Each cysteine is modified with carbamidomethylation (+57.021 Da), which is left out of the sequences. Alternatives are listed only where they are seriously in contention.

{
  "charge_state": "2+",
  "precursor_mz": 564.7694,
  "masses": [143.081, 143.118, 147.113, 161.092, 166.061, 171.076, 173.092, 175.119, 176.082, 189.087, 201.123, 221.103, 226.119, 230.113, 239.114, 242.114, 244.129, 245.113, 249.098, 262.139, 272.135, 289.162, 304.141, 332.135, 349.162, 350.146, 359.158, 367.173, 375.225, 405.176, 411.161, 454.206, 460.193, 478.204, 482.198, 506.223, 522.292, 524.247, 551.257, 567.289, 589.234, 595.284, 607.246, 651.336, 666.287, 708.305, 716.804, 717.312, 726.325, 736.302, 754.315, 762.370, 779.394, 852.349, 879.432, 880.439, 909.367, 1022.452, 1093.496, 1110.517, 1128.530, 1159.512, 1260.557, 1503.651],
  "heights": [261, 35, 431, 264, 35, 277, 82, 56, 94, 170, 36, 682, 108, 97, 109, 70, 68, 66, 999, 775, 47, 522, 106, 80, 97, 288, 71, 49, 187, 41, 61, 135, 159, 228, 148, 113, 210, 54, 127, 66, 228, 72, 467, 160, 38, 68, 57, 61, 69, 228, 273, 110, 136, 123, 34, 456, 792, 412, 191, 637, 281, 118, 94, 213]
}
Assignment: (pyro)-QHTQEFIDK
Certainty: 99%
Not ruled out: nothing close
Mods: cyclisation to pyroglutamate on the N-terminus | Formula: C50H73N13O17 | Monoisotopic mass: 1127.5247 Da | Intensity explained: 56% | Organism: Caenorhabditis elegans | Precursor neutral mass: 1127.524 Da | Residues the ladder does not order: Q1-H2
Annotated peaks: 249.098 -> b2, 262.139 -> y2, 221.103 -> a2, 607.246 -> b5, 880.439 -> y7, 147.113 -> y1, 350.146 -> b3, 1128.530 -> parent, 754.315 -> b6, 478.204 -> b4, 589.234 -> b5-H2O, 736.302 -> b6-H2O, 522.292 -> y4, 375.225 -> y3, 651.336 -> y5, 460.193 -> b4-H2O, 779.394 -> y6, 506.223 -> internal TQEF, 762.370 -> y6-NH3, 239.114 -> internal HT, 230.113 -> internal TQ, 349.162 -> internal HTQ-H2O, 332.135 -> b3-H2O, 359.158 -> internal TQE, 726.325 -> a6, 244.129 -> y2-H2O, 245.113 -> y2-NH3, 367.173 -> internal HTQ, 405.176 -> internal QEF

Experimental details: This sample is of Caenorhabditis elegans origin. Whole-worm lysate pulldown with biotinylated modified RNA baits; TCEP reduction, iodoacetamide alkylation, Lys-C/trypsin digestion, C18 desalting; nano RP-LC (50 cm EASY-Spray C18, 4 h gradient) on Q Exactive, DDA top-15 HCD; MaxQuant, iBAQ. Sample details: material: whole worm lysate, RNA bait pulldown; time: gravid adult; medium: NGM plates with E. coli HB101. Digest: trypsin. The mass spectrometer used for acquisition was Q Exactive. The software merged each recognised isotope cluster into one peak at charge 1.